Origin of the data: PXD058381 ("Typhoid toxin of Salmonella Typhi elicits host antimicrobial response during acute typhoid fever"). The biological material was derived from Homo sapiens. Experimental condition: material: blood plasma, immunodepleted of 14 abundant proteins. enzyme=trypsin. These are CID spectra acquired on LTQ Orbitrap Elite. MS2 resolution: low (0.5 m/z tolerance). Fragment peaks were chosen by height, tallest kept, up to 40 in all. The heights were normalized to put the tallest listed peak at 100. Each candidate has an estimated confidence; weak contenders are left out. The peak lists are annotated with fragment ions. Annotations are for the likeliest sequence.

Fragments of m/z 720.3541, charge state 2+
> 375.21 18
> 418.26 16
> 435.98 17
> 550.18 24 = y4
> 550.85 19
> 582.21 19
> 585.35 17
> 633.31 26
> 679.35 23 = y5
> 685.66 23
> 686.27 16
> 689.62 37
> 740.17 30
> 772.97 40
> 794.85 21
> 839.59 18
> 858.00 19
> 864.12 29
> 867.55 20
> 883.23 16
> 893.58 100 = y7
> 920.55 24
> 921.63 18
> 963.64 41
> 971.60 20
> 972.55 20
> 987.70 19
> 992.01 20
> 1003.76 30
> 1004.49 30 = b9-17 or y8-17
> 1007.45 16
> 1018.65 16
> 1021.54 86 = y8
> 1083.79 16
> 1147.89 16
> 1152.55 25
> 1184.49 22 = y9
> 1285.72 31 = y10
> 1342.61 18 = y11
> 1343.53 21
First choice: PGTYQTLEMFPR, probability 99%
Elemental formula: C65H98N16O19S | Theoretical neutral mass: 1438.6915 Da | Mass error: +1.5 ppm | Intensity explained: 32% | Cleavages seen: 7 of 11 | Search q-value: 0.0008 | Protein match: Ceruloplasmin (CP, P00450) | Residues: 1020-1031 | Protein's organism: Homo sapiens | Measured neutral mass: 1438.694 Da | Stretches of unproven order: T6-L7, M9-R12